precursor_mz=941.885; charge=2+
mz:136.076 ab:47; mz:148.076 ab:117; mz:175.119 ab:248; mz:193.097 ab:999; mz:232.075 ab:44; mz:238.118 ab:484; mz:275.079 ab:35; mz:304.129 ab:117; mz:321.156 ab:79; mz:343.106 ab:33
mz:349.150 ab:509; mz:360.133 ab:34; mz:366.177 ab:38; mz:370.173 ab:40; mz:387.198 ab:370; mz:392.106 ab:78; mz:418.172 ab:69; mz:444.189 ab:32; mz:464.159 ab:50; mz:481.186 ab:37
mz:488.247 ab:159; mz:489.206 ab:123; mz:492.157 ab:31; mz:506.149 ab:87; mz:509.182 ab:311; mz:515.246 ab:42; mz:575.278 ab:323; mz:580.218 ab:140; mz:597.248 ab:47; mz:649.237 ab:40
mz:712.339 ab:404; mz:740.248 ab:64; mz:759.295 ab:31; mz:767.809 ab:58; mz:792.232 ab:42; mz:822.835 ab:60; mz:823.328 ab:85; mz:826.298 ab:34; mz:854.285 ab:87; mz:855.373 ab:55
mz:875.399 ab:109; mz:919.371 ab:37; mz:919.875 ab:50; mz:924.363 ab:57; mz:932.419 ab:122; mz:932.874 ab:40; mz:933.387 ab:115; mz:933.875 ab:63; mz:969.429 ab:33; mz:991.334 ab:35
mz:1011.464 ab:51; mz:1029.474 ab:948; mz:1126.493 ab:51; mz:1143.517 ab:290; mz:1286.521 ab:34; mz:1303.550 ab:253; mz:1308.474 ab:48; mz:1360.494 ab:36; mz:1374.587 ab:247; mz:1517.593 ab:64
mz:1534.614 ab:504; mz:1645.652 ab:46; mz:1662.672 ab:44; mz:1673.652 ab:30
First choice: (cam)-YQC(cam)AC(cam)NPGYHSTPDR
Estimated confidence: 0.85
PTMs: carbamidomethylation on the N-terminus, carbamidomethylation on C3 and carbamidomethylation on C5
Intensity explained: 82%
Cleavages seen: 13 of 14
Measured neutral mass: 1881.755 Da
Fragment assignments:
ion	m/z
immonium Y	136.076
y1	175.119
a1	193.097
int(C(cam)A)	232.075
int(C(cam)N)	275.079
a2	321.156
b2	349.150
int(QC(cam)A)	360.133
y3-NH3	370.173
y3	387.198
int(C(cam)AC(cam))	392.106
a3	481.186
y4	488.247
int(YHST)	489.206
b3-NH3	492.157
int(C(cam)AC(cam)N)	506.149
b3	509.182
y9 2+	515.246
y5	575.278
b4	580.218
y6	712.339
b5	740.248
y13-NH3 2+	759.295
y13 2+	767.809
y14-H2O 2+	822.835
y14-NH3 2+	823.328
a6	826.298
b6	854.285
y7	875.399
y8	932.419
p-H2O 2+	932.874
b8-NH3	991.334
y9-H2O	1011.464
y9	1029.474
y10-NH3	1126.493
y10	1143.517
y11-NH3	1286.521
y11	1303.550
y12	1374.587
y13-NH3	1517.593
y13	1534.614
y14-NH3	1645.652
y14	1662.672

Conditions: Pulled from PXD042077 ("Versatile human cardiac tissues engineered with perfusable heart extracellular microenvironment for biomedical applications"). The origin of the sample is Sus scrofa domesticus. The sample was digested using trypsin. Fragmentation: HCD; instrument: Q Exactive HF.